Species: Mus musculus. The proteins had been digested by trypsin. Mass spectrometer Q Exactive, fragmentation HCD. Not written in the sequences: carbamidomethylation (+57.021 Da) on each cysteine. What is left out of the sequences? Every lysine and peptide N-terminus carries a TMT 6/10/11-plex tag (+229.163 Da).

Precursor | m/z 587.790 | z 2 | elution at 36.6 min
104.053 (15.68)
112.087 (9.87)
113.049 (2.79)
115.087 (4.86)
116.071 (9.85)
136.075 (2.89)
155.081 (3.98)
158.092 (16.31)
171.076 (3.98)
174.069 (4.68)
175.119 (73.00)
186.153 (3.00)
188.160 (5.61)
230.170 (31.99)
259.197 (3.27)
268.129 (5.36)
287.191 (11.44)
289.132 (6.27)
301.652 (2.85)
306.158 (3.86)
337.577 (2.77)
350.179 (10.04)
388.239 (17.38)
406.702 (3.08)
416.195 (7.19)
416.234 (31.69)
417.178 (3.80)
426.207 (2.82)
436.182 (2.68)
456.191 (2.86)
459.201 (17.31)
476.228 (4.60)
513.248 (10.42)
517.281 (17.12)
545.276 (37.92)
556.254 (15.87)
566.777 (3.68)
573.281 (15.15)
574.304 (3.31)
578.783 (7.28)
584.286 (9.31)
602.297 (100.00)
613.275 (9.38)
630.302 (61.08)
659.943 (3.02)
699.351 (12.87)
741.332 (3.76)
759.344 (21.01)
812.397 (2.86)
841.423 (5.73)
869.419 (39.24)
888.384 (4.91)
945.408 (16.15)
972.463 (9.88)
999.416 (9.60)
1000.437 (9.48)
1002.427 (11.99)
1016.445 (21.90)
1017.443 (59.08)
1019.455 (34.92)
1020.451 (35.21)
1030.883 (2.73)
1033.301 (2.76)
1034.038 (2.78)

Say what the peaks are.
602.297 (b4+), 175.119 (y1+), 630.302 (y6+), 869.419 (b7+), 545.276 (b3+), 230.170 (intact tag), 416.234 (b2+), 759.344 (y7+), 388.239 (a2+), 459.201 (y4-NH3+), 517.281 (a3+), 158.092 (y1-NH3+), 556.254 (y5-NH3+), 104.053 (imm(M)), 573.281 (y5+), 699.351 (b5+), 287.191 (b1+), 112.087 (imm(R-NH3)), 613.275 (y6-NH3+), 584.286 (b4-H2O+), 578.783 (parent-H2O++), 289.132 (y2-NH3+), 841.423 (a7+), 268.129 (int. GPP[+15.9949]), 888.384 (y8+), 476.228 (y4+), 155.081 (int. GP), 171.076 (int. P[+15.9949]G), 306.158 (y2+), 741.332 (y7-H2O+), 574.304 (a4+), 259.197 (a1+), 812.397 (b6+), 436.182 (y8-NH3++)

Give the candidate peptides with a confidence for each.
GEEGPP[+15.9949]GMR
Posterior probability: 0.98
Other contenders: nothing close

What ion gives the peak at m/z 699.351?
What appears at m/z 699.351 is b5+, namely the first 5 residues (GEEGP), charge 1+.